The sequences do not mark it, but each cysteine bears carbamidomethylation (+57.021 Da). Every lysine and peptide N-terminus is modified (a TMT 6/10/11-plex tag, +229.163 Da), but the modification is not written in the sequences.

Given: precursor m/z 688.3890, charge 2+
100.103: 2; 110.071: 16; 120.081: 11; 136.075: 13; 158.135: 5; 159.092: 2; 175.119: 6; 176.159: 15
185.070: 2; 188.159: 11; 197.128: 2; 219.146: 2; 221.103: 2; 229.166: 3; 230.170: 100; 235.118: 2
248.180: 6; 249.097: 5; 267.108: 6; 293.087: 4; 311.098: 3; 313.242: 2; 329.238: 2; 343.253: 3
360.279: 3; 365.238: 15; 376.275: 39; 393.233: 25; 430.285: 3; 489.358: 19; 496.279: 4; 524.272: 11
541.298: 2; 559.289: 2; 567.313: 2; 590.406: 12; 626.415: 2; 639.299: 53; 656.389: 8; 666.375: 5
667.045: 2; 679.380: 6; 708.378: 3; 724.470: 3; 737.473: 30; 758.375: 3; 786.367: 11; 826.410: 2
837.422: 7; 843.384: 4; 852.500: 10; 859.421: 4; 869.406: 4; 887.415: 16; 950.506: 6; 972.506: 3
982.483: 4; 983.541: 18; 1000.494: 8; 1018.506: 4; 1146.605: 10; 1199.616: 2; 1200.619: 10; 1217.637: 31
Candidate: YMDFTLK
Confidence in the match: 99%
Alternatives: -
Mods: only the fixed ones
Calculated mass: 1374.7623 Da
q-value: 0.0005
Protein: Calponin-homology (CH) domain-containing protein (NEMVEDRAFT_v1g217474, A7STZ5)
Position in protein: 907-913
Organism: Nematostella vectensis
Order not shown by the fragments: none
Annotated peaks: 376.275 y1, 489.358 y2, 590.406 y3, 737.473 y4, 852.500 y5, 983.541 y6, 393.233 b1, 524.272 b2, 639.299 b3, 786.367 b4, 887.415 b5, 1000.494 b6, 869.406 b5-H2O, 982.483 b6-H2O, 365.238 a1, 496.279 a2, 758.375 a4, 859.421 a5, 972.506 a6, 679.380 precursor-H2O++, 120.081 Imm-F, 136.075 Imm-Y, 230.170 tag ion

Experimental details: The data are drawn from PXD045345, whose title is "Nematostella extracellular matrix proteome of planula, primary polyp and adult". The biological material was derived from Nematostella vectensis. Conditions of this sample: material: decellularized mesoglea (extracellular matrix). Enzyme: trypsin. Instrument used: Q Exactive.